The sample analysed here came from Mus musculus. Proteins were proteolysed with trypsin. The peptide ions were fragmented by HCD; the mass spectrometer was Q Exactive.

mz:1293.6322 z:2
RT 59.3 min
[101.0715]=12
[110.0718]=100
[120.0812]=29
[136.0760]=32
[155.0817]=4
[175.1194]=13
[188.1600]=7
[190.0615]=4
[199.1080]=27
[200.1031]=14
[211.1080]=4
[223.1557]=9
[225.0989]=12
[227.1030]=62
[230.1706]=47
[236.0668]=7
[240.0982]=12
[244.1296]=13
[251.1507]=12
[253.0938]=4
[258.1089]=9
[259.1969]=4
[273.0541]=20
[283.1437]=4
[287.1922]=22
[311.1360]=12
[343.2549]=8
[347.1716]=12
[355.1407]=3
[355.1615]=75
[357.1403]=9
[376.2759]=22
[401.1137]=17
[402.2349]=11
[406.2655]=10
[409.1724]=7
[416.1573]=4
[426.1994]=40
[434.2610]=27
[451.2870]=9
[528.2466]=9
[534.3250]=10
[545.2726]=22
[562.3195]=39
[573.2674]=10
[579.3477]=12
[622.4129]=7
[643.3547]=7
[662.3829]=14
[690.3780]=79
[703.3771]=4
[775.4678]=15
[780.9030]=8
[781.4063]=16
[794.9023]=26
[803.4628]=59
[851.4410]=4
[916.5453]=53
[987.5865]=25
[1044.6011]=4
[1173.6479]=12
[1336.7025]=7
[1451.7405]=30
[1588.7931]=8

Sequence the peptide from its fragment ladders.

The precursor has m/z 1293.6322 and charge 2+, which gives a neutral mass of 2585.250 Da.

b series read N-terminus first; origin at a proton (1.007):
b1 287.1922: +286.1849 = G with the terminal +229.16
b2 434.2610: +147.0688 = F
b3 562.3195: +128.0585 = Q
b4 690.3780: +128.0585 = Q
b5 803.4628: +113.0848 = L/I
b6 916.5453: +113.0825 = L/I
b7 987.5865: +71.0412 = A
b8 1044.6011: +57.0146 = G
b9 1173.6479: +129.0468 = E
b10 1336.7025: +163.0546 = Y
b11 1451.7405: +115.0380 = D
b12 1588.7931: +137.0526 = H
MH+ minus water minus the last b ion: 979.45 = a gap that this step does not resolve

Together the steps give (tmt)-GFQQLLAGEYDH[979.45], with each open stretch written as its mass. L stands for leucine or isoleucine, which have the same mass.

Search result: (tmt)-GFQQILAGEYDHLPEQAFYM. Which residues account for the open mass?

Gap 979.45 -> LPEQAFYM (979.447)
The whole peptide comes to 2585.246 Da, against 2585.250 measured.

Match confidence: almost certain, 99%
Marked peaks: imm(Q) = 101.0715, imm(H) = 110.0718, imm(F) = 120.0812, imm(Y) = 136.0760, internal PE-CO = 199.1080, internal QA = 200.1031, internal HL-CO = 223.1557, internal DH-CO = 225.0989, internal PE = 227.1030, whole tag = 230.1706, internal EQ-H2O = 240.0982, internal HL = 251.1507, internal DH = 253.0938, internal EQ = 258.1089, a1 = 259.1969, b1 = 287.1922, internal QAF = 347.1716, internal PEQ = 355.1615, a2 = 406.2655, internal YDH = 416.1573, internal PEQA = 426.1994, b2 = 434.2610, a3 = 534.3250, b3 = 562.3195, internal PEQAF = 573.2674, a4 = 662.3829, b4 = 690.3780, a5 = 775.4678, b12++ = 794.9023, b5 = 803.4628, b13++ = 851.4410, b6 = 916.5453, b7 = 987.5865, b8 = 1044.6011, b9 = 1173.6479, b10 = 1336.7025, b11 = 1451.7405, b12 = 1588.7931